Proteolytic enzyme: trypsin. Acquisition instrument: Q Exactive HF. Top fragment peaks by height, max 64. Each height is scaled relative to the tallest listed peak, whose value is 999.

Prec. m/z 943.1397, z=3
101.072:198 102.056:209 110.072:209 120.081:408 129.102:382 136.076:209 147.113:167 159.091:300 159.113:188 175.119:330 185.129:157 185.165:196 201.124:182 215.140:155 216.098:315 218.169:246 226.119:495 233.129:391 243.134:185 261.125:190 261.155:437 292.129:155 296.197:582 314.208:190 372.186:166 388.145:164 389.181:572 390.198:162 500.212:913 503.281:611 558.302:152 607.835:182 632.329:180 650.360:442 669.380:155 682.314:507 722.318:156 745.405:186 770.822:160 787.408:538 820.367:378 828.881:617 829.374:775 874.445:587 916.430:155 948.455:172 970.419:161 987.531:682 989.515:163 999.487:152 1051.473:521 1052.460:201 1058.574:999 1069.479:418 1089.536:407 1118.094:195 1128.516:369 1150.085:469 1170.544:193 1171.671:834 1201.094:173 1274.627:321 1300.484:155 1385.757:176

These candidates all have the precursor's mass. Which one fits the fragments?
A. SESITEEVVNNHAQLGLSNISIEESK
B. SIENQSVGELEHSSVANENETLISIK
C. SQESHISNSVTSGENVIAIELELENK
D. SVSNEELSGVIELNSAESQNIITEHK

Select C (SQESHISNSVTSGENVIAIELELENK). b and y ions matched: 1 for A, 2 for B, 17 for C and 1 for D.

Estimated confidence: 99%
Ions assigned:
- 101.072: imm(Q)
- 102.056: imm(E)
- 110.072: imm(H)
- 129.102: y1-H2O
- 147.113: y1
- 185.129: int. IA
- 201.124: int. IS
- 215.140: int. IE-CO
- 216.098: b2
- 243.134: int. IE
- 261.155: y2
- 372.186: y3-H2O
- 388.145: int. SGEN
- 390.198: y3
- 503.281: y4
- 632.329: y5
- 682.314: b6
- 722.318: b14++
- 745.405: y6
- 770.822: b15-NH3++
- 820.367: b16-NH3++
- 828.881: b16++
- 874.445: y7
- 970.419: b9
- 987.531: y8
- 1051.473: b10-H2O
- 1052.460: b10-NH3
- 1058.574: y9
- 1069.479: b10
- 1089.536: b21-H2O++
- 1170.544: b11
- 1171.671: y10